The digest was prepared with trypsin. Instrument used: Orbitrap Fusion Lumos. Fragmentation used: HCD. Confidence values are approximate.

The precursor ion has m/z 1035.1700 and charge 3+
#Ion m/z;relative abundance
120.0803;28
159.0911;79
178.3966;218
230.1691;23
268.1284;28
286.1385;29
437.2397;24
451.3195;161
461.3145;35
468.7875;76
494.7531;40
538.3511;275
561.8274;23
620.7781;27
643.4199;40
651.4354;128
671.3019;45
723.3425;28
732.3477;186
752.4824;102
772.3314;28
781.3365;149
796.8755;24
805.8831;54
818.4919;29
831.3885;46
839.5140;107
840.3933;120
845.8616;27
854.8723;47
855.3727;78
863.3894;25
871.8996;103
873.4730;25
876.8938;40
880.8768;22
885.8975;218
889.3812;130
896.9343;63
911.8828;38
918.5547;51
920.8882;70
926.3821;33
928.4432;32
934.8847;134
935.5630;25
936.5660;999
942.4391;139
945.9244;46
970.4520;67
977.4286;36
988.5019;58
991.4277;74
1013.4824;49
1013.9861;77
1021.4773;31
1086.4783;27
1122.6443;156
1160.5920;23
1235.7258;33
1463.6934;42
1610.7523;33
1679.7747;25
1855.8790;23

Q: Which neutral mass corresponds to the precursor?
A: 3102.488 Da, obtained as 3 × (m/z − 1.00728).

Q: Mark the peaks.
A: 451.3195 = y1; 538.3511 = y2; 651.4354 = y3; 752.4824 = y4; 839.5140 = y5; 936.5660 = y6; 468.7875 = y6^2; 1122.6443 = y7; 561.8274 = y7^2; 1235.7258 = y8; 461.3145 = b1; 1086.4783 = b6; 781.3365 = b11^2; 854.8723 = b12^2; 934.8847 = b13^2; 991.4277 = b14^2; 918.5547 = y6-18; 643.4199 = b3-98; 873.4730 = b5-98; 437.2397 = b5-98^2; 988.5019 = b6-98; 494.7531 = b6-98^2; 1160.5920 = b8-98; 620.7781 = b8-18^2; 671.3019 = b9-18^2; 1463.6934 = b11-98; 732.3477 = b11-98^2; 772.3314 = b11-18^2; 1610.7523 = b12-98; 805.8831 = b12-98^2; 845.8616 = b12-18^2; 885.8975 = b13-98^2; 926.3821 = b13-17^2; 942.4391 = b14-98^2; 268.1284 = internal-PST-18; 286.1385 = internal-PST; 120.0803 = F immonium; 159.0911 = W immonium; 855.3727 = b12^2+i

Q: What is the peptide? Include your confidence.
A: [TMTpro]-RIS[Phospho]DDDTATSDFC[Carbamidomethyl]LWPSTLSK[TMTpro] [very strong, 99%]

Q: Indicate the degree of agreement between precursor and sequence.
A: A theoretical m/z of 1035.1695 puts the error at +0.5 ppm.